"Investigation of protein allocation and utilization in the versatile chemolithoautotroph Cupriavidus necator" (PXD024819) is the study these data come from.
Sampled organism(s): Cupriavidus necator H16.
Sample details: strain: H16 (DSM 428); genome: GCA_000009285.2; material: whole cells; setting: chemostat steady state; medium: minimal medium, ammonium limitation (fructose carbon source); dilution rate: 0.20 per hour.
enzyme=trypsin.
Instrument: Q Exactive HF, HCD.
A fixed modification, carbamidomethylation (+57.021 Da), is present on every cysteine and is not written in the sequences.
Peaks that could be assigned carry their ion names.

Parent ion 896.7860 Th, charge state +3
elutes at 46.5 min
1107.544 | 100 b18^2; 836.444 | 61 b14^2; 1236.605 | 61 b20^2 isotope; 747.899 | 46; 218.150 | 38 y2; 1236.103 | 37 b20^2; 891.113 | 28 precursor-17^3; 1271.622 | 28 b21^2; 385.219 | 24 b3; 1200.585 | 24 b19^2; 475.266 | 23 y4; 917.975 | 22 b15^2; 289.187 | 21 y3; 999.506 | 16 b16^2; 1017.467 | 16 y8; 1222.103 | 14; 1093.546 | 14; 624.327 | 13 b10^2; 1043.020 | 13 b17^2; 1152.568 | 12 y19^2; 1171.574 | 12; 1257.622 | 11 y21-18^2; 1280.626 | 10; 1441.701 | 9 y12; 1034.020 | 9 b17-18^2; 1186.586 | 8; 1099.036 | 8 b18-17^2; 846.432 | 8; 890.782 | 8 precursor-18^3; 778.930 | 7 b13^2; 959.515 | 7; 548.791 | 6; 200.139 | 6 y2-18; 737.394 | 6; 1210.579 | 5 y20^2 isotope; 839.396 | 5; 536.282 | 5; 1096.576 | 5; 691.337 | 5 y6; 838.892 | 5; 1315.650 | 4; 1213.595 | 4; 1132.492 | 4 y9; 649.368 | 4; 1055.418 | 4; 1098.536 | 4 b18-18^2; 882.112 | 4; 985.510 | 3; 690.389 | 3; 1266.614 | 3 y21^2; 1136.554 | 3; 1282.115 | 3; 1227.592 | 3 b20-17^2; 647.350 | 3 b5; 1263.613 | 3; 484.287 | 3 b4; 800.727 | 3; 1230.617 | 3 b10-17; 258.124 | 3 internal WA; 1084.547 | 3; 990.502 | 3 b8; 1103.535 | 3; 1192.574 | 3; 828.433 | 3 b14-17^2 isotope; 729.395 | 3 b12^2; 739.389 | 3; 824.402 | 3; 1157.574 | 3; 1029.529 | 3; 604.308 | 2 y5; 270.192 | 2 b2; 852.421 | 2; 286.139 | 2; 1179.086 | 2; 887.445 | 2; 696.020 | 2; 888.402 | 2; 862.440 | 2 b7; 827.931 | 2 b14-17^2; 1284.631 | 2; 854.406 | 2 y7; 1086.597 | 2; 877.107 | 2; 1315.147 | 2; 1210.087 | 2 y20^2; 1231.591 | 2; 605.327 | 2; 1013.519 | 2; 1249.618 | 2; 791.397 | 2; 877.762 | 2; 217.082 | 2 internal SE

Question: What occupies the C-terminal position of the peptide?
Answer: That is lysine (K).

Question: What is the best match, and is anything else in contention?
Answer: RLDVYSQQTRPLVDYYSEWAAK - 0.99

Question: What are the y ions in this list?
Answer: y2, y3, y4, y5, y6, y7, y8, y9, y12, y19, y20 and y21.

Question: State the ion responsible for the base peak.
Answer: The ion b18^2 gives the peak at m/z 1107.544; it corresponds to the first 18 residues (RLDVYSQQTRPLVDYYSE), charge 2+.

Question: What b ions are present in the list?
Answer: b2, b3, b4, b5, b7, b8, b10, b12, b13, b14, b15, b16, b17, b18, b19, b20 and b21.

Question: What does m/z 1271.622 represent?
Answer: m/z 1271.622, ion b21^2, the first 21 residues (RLDVYSQQTRPLVDYYSEWAA), charge 2+.